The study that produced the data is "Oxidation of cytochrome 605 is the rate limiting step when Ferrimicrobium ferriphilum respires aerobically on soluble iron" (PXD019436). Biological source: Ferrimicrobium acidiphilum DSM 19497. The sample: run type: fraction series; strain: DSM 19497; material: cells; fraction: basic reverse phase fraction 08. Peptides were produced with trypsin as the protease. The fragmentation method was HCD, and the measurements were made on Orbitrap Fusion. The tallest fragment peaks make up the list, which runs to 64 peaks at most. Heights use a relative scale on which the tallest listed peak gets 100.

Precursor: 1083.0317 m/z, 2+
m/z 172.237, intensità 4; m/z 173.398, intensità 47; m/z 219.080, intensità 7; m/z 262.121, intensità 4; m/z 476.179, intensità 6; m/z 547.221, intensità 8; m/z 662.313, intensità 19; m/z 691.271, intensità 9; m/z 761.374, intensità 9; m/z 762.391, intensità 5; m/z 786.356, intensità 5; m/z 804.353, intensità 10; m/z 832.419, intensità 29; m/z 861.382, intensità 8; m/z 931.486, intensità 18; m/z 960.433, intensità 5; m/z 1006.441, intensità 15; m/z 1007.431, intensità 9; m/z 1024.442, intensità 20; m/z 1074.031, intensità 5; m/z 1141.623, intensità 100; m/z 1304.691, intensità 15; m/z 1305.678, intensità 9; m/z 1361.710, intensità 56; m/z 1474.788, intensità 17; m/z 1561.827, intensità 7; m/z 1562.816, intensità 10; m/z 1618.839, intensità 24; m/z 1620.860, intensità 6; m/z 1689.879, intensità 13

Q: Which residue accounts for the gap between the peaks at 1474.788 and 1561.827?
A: The spacing comes out at 87.039. That corresponds to serine (S), residue mass 87.032.

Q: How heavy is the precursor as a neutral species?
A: The value is 2164.049 Da, the product of (m/z − 1.00728) and 2.

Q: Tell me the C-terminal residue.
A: Lysine, i.e. K.

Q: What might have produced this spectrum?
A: AM[Oxidation]EQAGSLGYPIVAVNDANTK (firm, 99%)

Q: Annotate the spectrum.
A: 219.080 -> b2; 476.179 -> b4; 547.221 -> b5; 662.313 -> y6; 691.271 -> b7; 761.374 -> y7; 786.356 -> b8-18; 804.353 -> b8; 832.419 -> y8; 861.382 -> b9; 931.486 -> y9; 1006.441 -> b10-18; 1007.431 -> b10-17; 1024.442 -> b10; 1074.031 -> parent-18^2; 1141.623 -> y11; 1304.691 -> y12; 1361.710 -> y13; 1474.788 -> y14; 1561.827 -> y15; 1618.839 -> y16; 1689.879 -> y17

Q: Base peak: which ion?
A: Peak m/z 1141.623 -> y11: the last 11 residues (PIVAVNDANTK), charge 1+.

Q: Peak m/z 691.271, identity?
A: The ion b7 accounts for m/z 691.271: the first 7 residues (AMEQAGS), charge 1+.

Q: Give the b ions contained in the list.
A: b2, b4, b5, b7, b8, b9 and b10.

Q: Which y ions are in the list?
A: y6, y7, y8, y9, y11, y12, y13, y14, y15, y16 and y17.